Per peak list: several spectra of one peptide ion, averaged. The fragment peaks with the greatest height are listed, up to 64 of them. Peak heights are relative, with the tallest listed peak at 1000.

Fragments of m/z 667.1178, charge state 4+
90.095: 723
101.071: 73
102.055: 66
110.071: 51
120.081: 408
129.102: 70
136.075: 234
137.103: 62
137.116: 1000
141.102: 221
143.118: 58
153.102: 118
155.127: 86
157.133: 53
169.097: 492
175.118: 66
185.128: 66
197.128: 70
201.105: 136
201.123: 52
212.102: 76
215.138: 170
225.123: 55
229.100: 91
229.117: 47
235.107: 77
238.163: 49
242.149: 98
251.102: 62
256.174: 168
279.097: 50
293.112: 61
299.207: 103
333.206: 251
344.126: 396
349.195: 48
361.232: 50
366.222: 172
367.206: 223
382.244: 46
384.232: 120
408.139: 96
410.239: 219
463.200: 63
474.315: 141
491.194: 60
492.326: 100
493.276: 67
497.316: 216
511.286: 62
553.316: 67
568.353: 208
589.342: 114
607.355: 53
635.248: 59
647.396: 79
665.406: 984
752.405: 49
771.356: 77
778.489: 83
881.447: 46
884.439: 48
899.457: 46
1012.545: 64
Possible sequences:
- ELK[Label:13C(6)15N(2)]LDYELKPMDFSGIIPALQTK[Label:13C(6)15N(2)] (prob. 99%)
Chemical formula: C110[13C]12H197N23[15N]4O36S | Explained intensity: 77% | Cleavages seen: 11 of 22 | Species: Escherichia coli | Residues whose order the peaks leave open: E1-L4, Y6-E7, K9-I16
Peaks accounted for:
  101.071 Q immonium
  102.055 a1
  136.075 Y immonium
  137.116 y1-H2O
  141.102 PA-CO internal
  155.127 y1
  157.133 AL-CO internal
  169.097 PA internal
  185.128 AL internal
  201.105 PM-CO internal
  201.123 LD-CO internal
  215.138 a2
  225.123 b2-H2O
  229.100 PM internal
  229.117 LD internal
  235.107 FS internal
  238.163 y2-H2O
  242.149 LQ internal
  251.102 DY-CO internal
  256.174 y2
  279.097 DY internal
  293.112 YE internal
  333.206 y6++
  344.126 PMD internal
  361.232 b3-H2O
  366.222 y3-H2O
  367.206 y3-NH3
  384.232 y3
  408.139 DYE internal
  410.239 PALQ internal
  474.315 b4-H2O
  491.194 PMDF internal
  492.326 b4
  497.316 y4
  511.286 PALQT internal
  568.353 y5
  589.342 b5-H2O
  607.355 b5
  635.248 PMDFSG internal
  647.396 y6-H2O
  665.406 y6
  752.405 b6-H2O
  778.489 y7
  881.447 b7-H2O
  899.457 b7
  1012.545 b8

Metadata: Sample: Escherichia coli. Fragmentation | HCD.